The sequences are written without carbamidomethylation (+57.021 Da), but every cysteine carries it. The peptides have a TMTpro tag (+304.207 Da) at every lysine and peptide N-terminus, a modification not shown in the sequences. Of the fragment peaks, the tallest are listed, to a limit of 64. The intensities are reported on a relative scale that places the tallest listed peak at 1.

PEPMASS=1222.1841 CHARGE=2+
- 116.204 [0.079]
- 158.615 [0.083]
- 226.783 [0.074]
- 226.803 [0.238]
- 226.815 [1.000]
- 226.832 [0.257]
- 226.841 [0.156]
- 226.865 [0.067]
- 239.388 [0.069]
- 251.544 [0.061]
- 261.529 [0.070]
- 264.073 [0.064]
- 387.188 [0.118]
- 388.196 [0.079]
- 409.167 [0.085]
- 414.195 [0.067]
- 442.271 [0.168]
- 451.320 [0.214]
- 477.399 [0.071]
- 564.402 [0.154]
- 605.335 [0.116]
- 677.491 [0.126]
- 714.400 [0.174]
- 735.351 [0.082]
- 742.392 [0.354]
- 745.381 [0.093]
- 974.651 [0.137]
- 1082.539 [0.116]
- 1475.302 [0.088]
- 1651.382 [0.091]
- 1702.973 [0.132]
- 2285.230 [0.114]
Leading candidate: HYHPQDATTNPSLLLK (prob. 99%)
PTMs: only the fixed ones
Formula: C98[13C]14H177N25[15N]4O31
Calculated mass: 2442.3516 Da
Explained intensity: 36%
Backbone bonds with an ion: 8 of 15
Fragment ions: internal-TTNP (414.195) | b1 (442.271) | y1 (451.320) | y2 (564.402) | b2 (605.335) | y3 (677.491) | a3 (714.400) | b10++ (735.351) | b3 (742.392) | y6 (974.651) | b6 (1082.539)

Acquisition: The proteins underwent trypsin digestion. The measurements were made on Orbitrap Fusion Lumos.